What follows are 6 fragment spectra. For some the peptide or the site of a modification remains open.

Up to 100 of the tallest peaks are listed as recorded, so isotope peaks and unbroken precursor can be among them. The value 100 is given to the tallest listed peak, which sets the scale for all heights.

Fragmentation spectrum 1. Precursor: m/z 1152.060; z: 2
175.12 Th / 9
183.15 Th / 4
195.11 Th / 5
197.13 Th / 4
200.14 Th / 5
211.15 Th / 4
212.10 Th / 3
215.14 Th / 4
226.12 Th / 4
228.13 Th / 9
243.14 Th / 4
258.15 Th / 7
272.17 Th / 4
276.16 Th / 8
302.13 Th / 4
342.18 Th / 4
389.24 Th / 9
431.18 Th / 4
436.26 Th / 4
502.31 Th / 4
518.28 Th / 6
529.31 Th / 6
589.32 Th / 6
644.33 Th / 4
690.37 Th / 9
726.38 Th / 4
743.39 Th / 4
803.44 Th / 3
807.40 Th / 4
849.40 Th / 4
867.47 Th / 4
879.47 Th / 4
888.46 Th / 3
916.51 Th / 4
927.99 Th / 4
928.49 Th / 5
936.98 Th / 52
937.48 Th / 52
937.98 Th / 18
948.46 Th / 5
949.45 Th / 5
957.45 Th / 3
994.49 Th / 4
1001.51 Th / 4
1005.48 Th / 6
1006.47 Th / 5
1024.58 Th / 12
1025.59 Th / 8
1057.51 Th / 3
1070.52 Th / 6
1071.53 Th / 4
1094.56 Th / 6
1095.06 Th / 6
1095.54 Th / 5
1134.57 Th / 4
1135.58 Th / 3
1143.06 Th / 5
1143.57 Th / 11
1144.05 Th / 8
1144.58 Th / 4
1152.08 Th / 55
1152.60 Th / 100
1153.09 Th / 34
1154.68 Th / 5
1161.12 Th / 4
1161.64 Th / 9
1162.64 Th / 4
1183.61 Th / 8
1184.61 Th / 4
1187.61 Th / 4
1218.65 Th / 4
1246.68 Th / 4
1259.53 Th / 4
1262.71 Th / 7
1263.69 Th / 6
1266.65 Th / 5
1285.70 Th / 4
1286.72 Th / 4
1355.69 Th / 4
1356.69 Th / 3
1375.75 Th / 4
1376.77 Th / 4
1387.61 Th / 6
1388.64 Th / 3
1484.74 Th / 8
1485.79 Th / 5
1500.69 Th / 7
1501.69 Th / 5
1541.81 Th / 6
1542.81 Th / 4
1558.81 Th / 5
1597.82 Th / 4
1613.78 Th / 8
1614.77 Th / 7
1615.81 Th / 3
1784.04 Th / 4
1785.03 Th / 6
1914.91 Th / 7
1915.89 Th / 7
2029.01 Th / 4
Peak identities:
276.16	y2 +EK
389.24	y3 +I
518.28	y4 +E
589.32	y5 +A
690.37	y6 +T
803.44	y7 +L
1246.68	y11
1541.81	y13 +TH[Carbamidomethyl]
888.46	y15 2+ +SF
936.98	y16 2+ +P
994.49	y17 2+ +D
1094.56	y19 2+ +SL
431.18	b4
1259.53	b11
1387.61	b12 +Q
1500.69	b13 +L
1613.78	b14 +L
807.40	b14 2+
1914.91	b17 +TAE
258.15	y2-H2O
879.47	y15-H2O 2+
927.99	y16-H2O 2+
928.49	y16-NH3 2+
849.40	b15-NH3 2+
949.45	b17-NH3 2+
1005.48	b18-H2O 2+
1070.52	b19-NH3 2+
1143.06	prec-H2O 2+
1143.57	prec-NH3 2+
197.13	int. LT-H2O
215.14	int. LT
243.14	int. EI
302.13	int. TAE
937.48	y16 2+ 13C
937.98	y16 2+ 13C2
1095.06	y19 2+ 13C
1501.69	b13 13C
1542.81	y13 13C
1614.77	b14 13C
Candidate sequences:
1. DSLDPSFTH[Carbamidomethyl]AMQLLTAEIEK (likely)

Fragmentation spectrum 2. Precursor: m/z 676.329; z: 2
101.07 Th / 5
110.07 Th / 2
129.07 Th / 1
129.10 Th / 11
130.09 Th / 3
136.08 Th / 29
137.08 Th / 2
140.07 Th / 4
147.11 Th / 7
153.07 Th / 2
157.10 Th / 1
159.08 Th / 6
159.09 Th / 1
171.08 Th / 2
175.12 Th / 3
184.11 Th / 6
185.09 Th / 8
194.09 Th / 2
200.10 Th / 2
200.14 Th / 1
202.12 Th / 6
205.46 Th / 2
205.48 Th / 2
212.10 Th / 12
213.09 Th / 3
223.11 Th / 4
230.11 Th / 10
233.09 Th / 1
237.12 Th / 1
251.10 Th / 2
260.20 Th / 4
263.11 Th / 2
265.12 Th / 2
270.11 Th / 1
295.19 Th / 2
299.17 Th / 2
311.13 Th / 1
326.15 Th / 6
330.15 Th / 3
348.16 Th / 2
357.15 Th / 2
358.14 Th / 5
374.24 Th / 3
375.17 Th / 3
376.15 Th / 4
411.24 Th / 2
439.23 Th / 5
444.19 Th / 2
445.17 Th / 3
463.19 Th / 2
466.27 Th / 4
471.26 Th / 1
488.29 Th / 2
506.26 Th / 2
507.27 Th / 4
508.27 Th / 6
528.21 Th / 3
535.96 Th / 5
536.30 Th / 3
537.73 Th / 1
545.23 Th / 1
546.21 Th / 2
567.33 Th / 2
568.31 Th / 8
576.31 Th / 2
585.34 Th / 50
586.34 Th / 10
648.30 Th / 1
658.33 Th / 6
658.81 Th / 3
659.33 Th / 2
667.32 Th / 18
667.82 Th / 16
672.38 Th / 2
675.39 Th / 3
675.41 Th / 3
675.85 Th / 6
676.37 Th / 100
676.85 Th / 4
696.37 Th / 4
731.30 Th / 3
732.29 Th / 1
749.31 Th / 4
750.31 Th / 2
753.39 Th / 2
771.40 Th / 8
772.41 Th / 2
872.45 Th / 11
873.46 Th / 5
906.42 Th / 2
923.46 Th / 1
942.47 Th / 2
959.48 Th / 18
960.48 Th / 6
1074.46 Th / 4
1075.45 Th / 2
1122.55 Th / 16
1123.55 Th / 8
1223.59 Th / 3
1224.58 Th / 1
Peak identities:
147.11	y1 +K
260.20	y2 +L
374.24	y3 +N
488.29	y4 +N
585.34	y5 +P
771.40	y6 +E[Carbamidomethyl]
872.45	y7 +T
959.48	y8 +S
1122.55	y9 +Y
1223.59	y10 +T
230.11	b2 +QT
129.10	y1-H2O
130.09	y1-NH3
471.26	y4-NH3
568.31	y5-NH3
753.39	y6-H2O
212.10	b2-H2O
213.09	b2-NH3
375.17	b3-H2O
376.15	b3-NH3
463.19	b4-NH3
749.31	b6-H2O
1074.46	b9-H2O
101.07	a1
202.12	a2
667.32	prec-H2O 2+
223.11	int. YS-CO
233.09	int. YS-H2O
237.12	int. TY-CO
251.10	int. YS
265.12	int. TY
326.15	int. PNN
439.23	int. PNNL
136.08	imm(Y)
137.08	imm(Y) 13C
586.34	y5 13C
667.82	prec-H2O 2+ 13C
772.41	y6 13C
873.46	y7 13C
960.48	y8 13C
1075.45	b9-H2O 13C
1123.55	y9 13C
Candidate sequences:
1. QTYSTE[Carbamidomethyl]PNNLK (probable)
Modifications: carbamidomethylation on E6; Formula: C57H90N16O22; Bond coverage: 10 of 10; Species: Homo sapiens

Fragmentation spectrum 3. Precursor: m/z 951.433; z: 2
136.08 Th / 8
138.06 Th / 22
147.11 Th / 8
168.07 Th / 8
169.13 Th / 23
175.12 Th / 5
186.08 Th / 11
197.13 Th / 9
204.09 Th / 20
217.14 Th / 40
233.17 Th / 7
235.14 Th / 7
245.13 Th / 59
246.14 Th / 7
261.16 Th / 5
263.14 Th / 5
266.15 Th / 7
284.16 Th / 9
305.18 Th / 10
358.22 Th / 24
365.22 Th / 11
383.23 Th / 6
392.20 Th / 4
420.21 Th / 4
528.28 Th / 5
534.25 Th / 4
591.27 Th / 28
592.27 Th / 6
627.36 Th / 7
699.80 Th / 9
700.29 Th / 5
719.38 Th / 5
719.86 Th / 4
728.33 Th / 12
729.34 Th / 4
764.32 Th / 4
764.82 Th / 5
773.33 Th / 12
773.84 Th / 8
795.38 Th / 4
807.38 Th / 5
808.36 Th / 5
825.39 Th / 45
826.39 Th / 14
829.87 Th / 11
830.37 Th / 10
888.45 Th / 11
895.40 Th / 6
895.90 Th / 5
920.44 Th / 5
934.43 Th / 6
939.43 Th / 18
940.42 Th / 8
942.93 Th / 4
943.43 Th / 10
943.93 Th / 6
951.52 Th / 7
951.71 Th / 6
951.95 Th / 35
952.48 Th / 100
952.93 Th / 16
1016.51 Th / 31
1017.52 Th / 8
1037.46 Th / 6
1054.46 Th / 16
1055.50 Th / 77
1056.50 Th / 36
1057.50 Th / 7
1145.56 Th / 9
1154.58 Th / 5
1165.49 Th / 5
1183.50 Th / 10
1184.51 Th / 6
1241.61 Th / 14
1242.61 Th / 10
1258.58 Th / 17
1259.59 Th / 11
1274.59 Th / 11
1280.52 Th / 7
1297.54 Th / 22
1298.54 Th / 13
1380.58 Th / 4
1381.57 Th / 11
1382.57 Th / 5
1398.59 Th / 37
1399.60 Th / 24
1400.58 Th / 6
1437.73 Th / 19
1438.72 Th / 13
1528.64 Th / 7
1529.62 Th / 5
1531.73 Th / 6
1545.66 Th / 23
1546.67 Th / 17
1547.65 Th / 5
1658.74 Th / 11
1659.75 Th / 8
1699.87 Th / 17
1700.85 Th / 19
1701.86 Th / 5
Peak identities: no ion series assigned
Candidate sequences: not identified

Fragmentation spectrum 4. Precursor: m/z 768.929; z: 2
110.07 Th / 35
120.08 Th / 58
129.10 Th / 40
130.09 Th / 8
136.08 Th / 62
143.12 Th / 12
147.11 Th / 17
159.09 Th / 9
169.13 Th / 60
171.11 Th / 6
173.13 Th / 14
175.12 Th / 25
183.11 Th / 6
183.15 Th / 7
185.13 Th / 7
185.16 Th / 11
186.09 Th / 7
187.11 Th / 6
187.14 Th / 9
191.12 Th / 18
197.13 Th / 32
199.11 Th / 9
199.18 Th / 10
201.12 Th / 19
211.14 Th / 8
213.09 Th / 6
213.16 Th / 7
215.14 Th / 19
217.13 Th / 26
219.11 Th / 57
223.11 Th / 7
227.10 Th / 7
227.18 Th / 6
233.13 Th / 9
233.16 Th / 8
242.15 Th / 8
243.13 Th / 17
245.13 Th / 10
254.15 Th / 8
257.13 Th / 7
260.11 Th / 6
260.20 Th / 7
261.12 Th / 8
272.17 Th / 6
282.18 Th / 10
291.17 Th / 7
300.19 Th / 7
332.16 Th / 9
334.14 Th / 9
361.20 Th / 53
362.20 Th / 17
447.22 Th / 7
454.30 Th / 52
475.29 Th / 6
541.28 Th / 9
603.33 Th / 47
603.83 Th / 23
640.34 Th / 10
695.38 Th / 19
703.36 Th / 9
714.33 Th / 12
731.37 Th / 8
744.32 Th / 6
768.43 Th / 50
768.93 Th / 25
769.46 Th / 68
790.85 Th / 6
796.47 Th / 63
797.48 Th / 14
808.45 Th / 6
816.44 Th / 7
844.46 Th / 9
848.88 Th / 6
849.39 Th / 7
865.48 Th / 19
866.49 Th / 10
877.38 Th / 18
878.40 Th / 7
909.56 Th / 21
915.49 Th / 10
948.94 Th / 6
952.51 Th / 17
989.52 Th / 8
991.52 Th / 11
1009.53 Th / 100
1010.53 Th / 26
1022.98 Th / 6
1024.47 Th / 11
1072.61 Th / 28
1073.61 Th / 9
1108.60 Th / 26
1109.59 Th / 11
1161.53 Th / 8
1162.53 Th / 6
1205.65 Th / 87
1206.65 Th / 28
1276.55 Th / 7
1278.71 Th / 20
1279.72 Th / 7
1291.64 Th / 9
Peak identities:
147.11	y1 +K
291.17	y3 +GS
475.29	y5 +IA
695.38	y7 +GY
808.45	y8 +L
865.48	y9 +G
952.51	y10 +S
1009.53	y11 +G
1108.60	y12 +V
1205.65	y13 +P
603.33	y13 2+
219.11	b2 +FA
129.10	y1-H2O
130.09	y1-NH3
991.52	y11-H2O
191.12	a2
768.93	prec 2+
242.15	int. IAG
254.15	int. PVG
282.18	int. AIP
120.08	imm(F)
136.08	imm(Y)
603.83	y13 2+ 13C
866.49	y9 13C
1010.53	y11 13C
1206.65	y13 13C
Candidate sequences:
1. FAIPVGSGLGYIAGSK (confident)
Modifications: none; Formula: C72H113N17O20; Bond coverage: 11 of 15; Species: Homo sapiens

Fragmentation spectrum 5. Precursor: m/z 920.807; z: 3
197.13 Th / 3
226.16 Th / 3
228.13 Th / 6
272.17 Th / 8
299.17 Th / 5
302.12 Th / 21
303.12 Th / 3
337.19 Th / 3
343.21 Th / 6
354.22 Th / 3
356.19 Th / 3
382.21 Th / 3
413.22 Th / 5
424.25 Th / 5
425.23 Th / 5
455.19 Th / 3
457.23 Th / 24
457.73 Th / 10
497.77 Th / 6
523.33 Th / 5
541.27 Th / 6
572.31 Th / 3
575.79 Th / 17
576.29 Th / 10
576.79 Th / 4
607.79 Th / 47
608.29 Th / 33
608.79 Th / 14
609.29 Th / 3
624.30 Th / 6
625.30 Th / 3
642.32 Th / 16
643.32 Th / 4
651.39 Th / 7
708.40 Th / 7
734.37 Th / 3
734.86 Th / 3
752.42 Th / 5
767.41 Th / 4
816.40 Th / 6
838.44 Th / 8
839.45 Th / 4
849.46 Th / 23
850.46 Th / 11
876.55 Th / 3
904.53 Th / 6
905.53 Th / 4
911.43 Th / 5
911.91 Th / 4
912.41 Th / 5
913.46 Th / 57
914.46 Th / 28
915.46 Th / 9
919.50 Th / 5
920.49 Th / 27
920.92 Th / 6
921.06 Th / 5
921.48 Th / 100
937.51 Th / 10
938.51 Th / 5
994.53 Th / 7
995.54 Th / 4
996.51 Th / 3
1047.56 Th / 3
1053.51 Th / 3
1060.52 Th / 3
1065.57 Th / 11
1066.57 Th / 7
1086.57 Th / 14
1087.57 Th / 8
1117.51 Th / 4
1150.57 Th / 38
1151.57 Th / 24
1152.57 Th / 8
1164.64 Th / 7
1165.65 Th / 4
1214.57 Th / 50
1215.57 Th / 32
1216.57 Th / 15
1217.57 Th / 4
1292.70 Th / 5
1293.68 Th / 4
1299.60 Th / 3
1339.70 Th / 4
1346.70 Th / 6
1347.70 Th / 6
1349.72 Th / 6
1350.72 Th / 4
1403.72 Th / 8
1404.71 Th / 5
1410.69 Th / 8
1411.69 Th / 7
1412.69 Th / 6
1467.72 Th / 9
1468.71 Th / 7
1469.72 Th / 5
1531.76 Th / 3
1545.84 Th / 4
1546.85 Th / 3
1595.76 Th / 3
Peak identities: no ion series assigned
Candidate sequences: no reliable match

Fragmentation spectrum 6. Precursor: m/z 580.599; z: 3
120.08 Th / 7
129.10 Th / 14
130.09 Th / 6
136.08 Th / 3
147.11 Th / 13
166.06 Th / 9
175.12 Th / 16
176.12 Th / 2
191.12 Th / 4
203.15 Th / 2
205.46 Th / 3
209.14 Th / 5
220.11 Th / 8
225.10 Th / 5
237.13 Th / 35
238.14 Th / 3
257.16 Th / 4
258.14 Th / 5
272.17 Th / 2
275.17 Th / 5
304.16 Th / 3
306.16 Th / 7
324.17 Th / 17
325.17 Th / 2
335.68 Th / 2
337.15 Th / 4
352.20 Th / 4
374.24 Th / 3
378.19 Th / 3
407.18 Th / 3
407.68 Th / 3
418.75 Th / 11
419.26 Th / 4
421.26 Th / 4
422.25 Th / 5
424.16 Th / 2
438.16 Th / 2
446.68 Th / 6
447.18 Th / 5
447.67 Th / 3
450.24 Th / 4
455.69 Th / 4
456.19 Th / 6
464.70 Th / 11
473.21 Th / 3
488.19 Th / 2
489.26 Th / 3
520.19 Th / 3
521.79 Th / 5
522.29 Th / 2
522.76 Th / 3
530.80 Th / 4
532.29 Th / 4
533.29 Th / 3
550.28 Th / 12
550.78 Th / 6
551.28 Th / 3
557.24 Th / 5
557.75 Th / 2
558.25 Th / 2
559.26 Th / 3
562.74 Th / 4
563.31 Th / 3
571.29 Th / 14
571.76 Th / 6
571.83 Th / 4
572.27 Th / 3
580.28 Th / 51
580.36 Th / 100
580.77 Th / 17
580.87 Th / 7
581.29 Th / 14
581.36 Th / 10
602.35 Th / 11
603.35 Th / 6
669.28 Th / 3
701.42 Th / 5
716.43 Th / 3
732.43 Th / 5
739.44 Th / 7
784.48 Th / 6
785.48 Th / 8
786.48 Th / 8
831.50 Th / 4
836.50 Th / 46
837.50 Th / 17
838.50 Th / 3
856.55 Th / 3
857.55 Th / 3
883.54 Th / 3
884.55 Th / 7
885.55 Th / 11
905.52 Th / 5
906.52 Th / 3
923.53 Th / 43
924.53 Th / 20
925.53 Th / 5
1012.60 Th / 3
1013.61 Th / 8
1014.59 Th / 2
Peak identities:
147.11	y1 +K
489.26	y4 +ENV
602.35	y5 +L
701.42	y6 +V
557.24	y9 2+ +C[Trioxidation]NM[Oxidation]
446.68	b7 2+
520.19	b8 2+ +M[Oxidation]
129.10	y1-H2O
130.09	y1-NH3
473.21	b4-NH3
438.16	b7-NH3 2+
191.12	a2
559.26	prec-CH4SO 3+
120.08	imm(F)
447.18	b7 2+ 13C
557.75	y9 2+ 13C
558.25	y9 2+ 13C2
603.35	y5 13C
Candidate sequences:
1. AFDRHC[Trioxidation]NM[Oxidation]VLENVK (possible)

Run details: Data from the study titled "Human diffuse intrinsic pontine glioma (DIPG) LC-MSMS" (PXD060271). The analysed material came from Homo sapiens. Sample details: material: cells; extract: anti-Flag immunoprecipitation. The sample was digested using trypsin. Mass spectrometer Q Exactive HF, fragmentation HCD.